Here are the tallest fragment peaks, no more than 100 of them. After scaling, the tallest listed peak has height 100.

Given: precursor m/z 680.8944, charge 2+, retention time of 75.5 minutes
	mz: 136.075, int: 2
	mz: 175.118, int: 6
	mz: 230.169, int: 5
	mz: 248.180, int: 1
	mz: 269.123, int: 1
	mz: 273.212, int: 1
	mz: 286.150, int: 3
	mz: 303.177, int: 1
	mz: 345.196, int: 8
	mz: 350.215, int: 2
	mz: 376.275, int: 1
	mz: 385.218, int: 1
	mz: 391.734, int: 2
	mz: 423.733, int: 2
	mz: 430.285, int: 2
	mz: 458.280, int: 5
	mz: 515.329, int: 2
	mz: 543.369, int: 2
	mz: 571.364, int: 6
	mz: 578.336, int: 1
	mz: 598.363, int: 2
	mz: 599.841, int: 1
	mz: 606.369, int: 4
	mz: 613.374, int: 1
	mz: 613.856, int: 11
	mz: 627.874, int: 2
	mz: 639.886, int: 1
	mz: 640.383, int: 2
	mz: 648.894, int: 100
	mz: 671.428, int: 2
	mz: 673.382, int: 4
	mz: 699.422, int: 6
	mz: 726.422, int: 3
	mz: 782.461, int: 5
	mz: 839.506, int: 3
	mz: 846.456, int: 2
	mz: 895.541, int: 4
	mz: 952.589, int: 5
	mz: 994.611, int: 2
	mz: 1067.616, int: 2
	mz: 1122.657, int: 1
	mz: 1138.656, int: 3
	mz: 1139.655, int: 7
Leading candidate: (+229.16)-DLIQM(+15.99)LVQR
Confidence: 99%
Precursor error: -0.3 ppm; Share of listed intensity explained: 77%; Neutral mass: 1359.774 Da; Stretches of unproven order: L6-V7
Fragment ions:
175.118 → y1
230.169 → tag ion
286.150 → y2-NH3
303.177 → y2
345.196 → b1
385.218 → y3-NH3
430.285 → a2
458.280 → b2
515.329 → y4
543.369 → a3
571.364 → b3
598.363 → y5-CH4SO
648.894 → prec-CH4SO++
671.428 → a4
699.422 → b4
726.422 → y6-CH4SO
782.461 → b5-CH4SO
839.506 → y7-CH4SO
846.456 → b5
895.541 → b6-CH4SO
952.589 → y8-CH4SO
994.611 → b7-CH4SO

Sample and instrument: The study's record names Homo sapiens and Mus musculus. The sample: method: TMT isobaric labelling, high pH reversed-phase fractionation, nanoLC-MS/MS DDA; fraction: fraction 7. Enzymatic digestion was performed using trypsin. The peptide ions were fragmented by HCD.